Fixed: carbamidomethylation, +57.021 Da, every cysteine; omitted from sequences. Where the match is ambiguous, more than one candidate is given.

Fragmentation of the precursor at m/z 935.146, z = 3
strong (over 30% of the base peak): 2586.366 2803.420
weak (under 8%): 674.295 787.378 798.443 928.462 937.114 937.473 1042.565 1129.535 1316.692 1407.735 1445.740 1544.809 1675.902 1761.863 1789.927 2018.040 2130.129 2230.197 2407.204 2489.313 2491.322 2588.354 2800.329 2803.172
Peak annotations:
y7: 798.44
y9: 1042.57
y12: 1407.74
y16: 1789.93
y19: 2130.13
y22: 2489.31
y23: 2586.37
b6: 674.30
b7: 787.38
b10: 1129.54
b16: 1761.86
precursor: 2803.42
Proposed peptide: GCPPYVINLDPAVHEVPFPANIDIR
How sure: 90%
PTMs: only the fixed ones | Monoisotopic mass: 2802.4163 Da | Species: Mus musculus | Neutral mass: 2802.416 Da | Residues whose order the peaks leave open: G1-C2, P4-V6, N8-L9, P11-V13, H14-V16, P17-F18, P19-R25

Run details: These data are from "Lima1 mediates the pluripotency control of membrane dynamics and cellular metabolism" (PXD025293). Organism(s): Mus musculus. The study examines the role of Lima1 in mouse embryos and pluripotent stem cells, including its control by the naive pluripotency circuit and its function in membrane blebbing and mitochondrial energetics. This proteomics dataset identifies potential Lima1 interactors by proximity-dependent biotinylation followed by enrichment of biotinylated peptides. Sample details: treatment: proximity-dependent biotinylation of Lima1 interactors; extract: anti-biotin antibody enrichment of biotinylated peptides. Cleavage enzyme: trypsin. The measurements were made on timsTOF Pro. These are deconvoluted peaks, so an ion of higher charge, the precursor included, can appear at its 1+ m/z.